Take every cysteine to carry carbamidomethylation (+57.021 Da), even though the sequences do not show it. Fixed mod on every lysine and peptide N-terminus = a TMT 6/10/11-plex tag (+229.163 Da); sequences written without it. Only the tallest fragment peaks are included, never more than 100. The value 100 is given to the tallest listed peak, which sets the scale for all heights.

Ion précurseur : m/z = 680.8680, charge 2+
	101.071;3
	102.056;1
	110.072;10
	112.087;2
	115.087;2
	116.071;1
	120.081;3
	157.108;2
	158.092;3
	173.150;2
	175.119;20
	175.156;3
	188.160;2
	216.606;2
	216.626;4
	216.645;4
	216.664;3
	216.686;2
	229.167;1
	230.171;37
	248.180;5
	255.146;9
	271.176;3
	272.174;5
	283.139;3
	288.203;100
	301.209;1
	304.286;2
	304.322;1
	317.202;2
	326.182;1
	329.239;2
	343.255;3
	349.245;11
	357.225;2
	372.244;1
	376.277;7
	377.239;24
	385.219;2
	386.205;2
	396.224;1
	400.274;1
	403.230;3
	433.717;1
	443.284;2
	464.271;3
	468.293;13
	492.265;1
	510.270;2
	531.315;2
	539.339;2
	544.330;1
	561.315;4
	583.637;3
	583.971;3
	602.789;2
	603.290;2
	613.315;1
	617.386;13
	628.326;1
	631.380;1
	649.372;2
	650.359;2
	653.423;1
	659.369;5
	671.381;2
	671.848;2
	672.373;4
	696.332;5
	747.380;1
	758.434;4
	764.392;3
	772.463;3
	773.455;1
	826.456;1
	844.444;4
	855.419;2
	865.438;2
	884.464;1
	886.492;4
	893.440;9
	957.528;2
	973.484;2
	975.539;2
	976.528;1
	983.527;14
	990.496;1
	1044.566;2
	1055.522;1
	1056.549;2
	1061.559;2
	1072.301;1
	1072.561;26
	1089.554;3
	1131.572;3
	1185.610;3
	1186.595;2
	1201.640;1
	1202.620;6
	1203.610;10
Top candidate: SFWNEPVPR, probability 0.99
Molecular formula: C61[13C]4H94N15[15N]O16
Share of listed intensity explained: 25%
Cleavages seen: 8 of 8
Peptide ends: one end was not made by the enzyme
Fragment annotation: 175.119 [y1 +R], 272.174 [y2 +P], 468.293 [y4 +PV], 317.202 [b1 +S], 464.271 [b2 +F], 650.359 [b3 +W], 764.392 [b4 +N], 893.440 [b5 +E], 990.496 [b6 +P], 1089.554 [b7 +V], 1186.595 [b8 +P], 157.108 [y1-H2O], 158.092 [y1-NH3], 255.146 [y2-NH3], 747.380 [b4-NH3], 865.438 [a5], 1061.559 [a7], 671.848 [prec-H2O²⁺], 102.056 [imm(E)], 112.087 [imm(R-NH3)], 120.081 [imm(F)], 230.171 [tag ion]

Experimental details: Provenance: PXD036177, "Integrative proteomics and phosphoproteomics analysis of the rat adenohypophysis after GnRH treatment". The sample material stems from Rattus norvegicus. Recorded for this sample: material: adenohypophysis; multiplexed conditions: negative control and GnRH (gonadorelin) treated. Cleaved with trypsin. Data were collected with HCD fragmentation on Q Exactive HF.